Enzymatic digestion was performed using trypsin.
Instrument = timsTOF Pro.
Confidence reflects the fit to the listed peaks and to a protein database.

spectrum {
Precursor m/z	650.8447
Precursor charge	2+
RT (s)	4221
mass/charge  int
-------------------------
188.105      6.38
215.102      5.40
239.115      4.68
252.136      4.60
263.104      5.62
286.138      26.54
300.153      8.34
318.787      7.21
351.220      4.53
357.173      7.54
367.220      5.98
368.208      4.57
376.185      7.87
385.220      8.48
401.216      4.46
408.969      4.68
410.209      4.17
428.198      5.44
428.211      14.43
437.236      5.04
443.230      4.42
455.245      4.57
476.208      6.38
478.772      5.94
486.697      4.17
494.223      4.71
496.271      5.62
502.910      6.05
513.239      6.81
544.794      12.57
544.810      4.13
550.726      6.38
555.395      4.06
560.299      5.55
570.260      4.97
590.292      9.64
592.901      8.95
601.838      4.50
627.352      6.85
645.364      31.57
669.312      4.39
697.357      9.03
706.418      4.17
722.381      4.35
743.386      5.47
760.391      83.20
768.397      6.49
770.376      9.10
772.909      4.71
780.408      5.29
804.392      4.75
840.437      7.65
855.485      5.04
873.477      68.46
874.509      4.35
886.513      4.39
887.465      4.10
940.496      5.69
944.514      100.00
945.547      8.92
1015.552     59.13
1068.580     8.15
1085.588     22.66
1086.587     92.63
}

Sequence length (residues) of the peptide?
Residue count: 12.

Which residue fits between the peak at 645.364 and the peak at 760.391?
The difference is 115.027, which corresponds to aspartate (D), residue mass 115.027.

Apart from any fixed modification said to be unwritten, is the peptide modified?
No modification to report.

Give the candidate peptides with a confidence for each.
DVAAALDFLHTK (confident)

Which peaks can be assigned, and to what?
b2 = 215.102, b3 = 286.138, int. ALD = 300.153, b4 = 357.173, int. LDF = 376.185, y3 = 385.220, b5 = 428.211, int. DFLH = 513.239, y5-H2O = 627.352, y5 = 645.364, y6 = 760.391, y7 = 873.477, y8 = 944.514, y9 = 1015.552, y10-H2O = 1068.580, y10 = 1086.587

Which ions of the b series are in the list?
b2, b3, b4 and b5.

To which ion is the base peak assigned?
The identity of the m/z 944.514 peak is y8: the last 8 residues (ALDFLHTK), charge 1+.

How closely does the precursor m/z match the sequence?
The computed m/z is 650.8484; the error is therefore -5.7 ppm.